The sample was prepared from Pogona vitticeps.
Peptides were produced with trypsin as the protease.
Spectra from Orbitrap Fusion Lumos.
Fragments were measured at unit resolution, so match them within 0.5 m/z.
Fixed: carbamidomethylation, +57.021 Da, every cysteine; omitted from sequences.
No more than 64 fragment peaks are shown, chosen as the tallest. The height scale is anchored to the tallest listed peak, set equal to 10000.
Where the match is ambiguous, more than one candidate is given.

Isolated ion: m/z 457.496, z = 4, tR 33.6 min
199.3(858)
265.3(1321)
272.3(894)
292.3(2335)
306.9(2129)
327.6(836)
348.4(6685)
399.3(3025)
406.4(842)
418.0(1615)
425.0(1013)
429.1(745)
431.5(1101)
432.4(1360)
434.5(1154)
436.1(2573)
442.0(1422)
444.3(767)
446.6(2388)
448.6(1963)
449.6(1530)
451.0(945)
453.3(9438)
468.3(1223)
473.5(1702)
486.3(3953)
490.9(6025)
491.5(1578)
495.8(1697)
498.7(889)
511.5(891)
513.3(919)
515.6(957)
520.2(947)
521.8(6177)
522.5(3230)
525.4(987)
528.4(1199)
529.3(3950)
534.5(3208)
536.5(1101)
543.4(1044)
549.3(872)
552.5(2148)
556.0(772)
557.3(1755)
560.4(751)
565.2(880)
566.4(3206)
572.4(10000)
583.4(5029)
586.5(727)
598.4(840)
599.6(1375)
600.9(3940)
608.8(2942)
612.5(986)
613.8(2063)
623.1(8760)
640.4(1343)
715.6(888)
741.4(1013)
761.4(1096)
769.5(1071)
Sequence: IIQTRRPDYTPSHRS
P(correct): 0.99
PTMs: none
Chemical formula: C78H127N27O24
Calculated monoisotopic mass: 1825.9547 Da
Share of listed intensity explained: 39%
Species: Pogona vitticeps
Observed mass: 1825.955 Da
Residues the ladder does not order: Q3-R5, R6-D8, Y9-T10, H13-S15
Ions assigned:
m/z 199.3: a2+
m/z 306.9: b5++
m/z 399.3: y3+
m/z 453.3: prec-H2O++++
m/z 468.3: y4-H2O+
m/z 486.3: y4+
m/z 490.9: b8++
m/z 534.5: y13+++
m/z 572.4: b9++ or y14+++
m/z 583.4: y5+
m/z 612.5: b5+
m/z 623.1: b10++